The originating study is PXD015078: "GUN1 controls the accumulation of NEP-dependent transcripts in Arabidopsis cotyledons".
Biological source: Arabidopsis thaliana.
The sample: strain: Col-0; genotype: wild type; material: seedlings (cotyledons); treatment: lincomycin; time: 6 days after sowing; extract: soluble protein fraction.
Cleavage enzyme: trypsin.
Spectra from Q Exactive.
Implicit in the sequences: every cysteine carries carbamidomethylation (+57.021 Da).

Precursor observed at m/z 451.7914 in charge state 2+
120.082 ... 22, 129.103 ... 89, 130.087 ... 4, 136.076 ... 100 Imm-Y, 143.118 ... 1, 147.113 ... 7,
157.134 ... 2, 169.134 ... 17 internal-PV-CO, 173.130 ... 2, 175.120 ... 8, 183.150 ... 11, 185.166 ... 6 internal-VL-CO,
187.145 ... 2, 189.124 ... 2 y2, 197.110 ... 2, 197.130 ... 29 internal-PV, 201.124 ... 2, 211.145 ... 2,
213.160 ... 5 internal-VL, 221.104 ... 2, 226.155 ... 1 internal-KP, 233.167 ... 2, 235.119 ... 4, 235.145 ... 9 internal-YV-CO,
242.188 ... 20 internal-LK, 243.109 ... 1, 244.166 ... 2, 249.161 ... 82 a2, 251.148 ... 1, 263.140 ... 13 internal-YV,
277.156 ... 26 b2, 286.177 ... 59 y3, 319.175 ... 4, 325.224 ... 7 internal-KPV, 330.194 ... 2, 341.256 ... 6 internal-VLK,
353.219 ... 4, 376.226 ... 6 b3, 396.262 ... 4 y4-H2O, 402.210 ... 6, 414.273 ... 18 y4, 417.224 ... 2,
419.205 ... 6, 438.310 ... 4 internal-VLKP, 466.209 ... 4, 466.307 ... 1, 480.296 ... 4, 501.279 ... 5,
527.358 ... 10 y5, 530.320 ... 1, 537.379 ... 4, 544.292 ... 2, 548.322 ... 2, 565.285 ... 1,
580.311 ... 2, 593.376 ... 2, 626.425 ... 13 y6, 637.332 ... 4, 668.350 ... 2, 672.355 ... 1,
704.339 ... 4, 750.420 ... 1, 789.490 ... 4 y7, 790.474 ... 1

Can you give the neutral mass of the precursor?
901.568 Da = 2 × (m/z − 1.00728).

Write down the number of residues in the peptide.
A total of 8 residues.

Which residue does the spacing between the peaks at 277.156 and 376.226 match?
The gap comes to 99.070. The residue that fits is valine (V), residue mass 99.068.

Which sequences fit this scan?
LYVLKPVA
Confidence in the match: very high, 99%
Alternative assignments: none

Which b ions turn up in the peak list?
b2 and b3.

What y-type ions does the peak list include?
y2, y3, y4, y5, y6 and y7.

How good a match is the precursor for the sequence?
We calculate m/z 451.7891, so the error is +5.0 ppm.